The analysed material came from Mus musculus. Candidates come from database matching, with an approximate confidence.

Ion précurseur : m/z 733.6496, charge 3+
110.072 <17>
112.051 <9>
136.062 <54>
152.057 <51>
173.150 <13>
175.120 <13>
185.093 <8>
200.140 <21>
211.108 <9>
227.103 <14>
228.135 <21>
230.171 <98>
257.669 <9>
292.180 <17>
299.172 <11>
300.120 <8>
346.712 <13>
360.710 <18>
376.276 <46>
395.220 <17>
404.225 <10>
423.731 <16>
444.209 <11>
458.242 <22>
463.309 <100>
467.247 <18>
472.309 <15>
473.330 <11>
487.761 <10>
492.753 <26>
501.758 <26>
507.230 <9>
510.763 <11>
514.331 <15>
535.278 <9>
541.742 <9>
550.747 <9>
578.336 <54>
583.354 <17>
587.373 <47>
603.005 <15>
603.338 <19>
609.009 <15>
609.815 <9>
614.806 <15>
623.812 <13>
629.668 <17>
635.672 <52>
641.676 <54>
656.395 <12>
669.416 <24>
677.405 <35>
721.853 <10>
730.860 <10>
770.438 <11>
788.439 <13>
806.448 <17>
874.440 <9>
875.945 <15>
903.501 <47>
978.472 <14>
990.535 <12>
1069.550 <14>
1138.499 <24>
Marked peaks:
- y1+ +K[TMT6plex], 376.28
- y2+ +S, 463.31
- y3+ +D, 578.34
- y4+ +V, 677.41
- y5+ +E, 806.45
- y6+ +P, 903.50
- b2+ +[TMT6plex]-QR, 514.33
- b2++, 257.67
- y5-H2O+, 788.44
- b3-H3PO4+, 583.35
- b3-H3PO4++, 292.18
- b4-H3PO4++, 360.71
- b5-H3PO4++, 444.21
- imm. H, 110.07
- cleaved tag, 230.17
Call: [TMT6plex]-QRS[Phospho]HS[Phospho]GSS[Phospho]PEVDSK[TMT6plex]
Chance of being right: 40%
Lower-ranked matches: [TMT6plex]-QRS[Phospho]HSGS[Phospho]S[Phospho]PEVDSK[TMT6plex] (30%); [TMT6plex]-QRS[Phospho]HS[Phospho]GS[Phospho]SPEVDSK[TMT6plex] (30%)
Protein match: Serine/arginine repetitive matrix protein 2 (Srrm2, Q8BTI8)
Organism: Mus musculus
Measured neutral mass: 2197.927 Da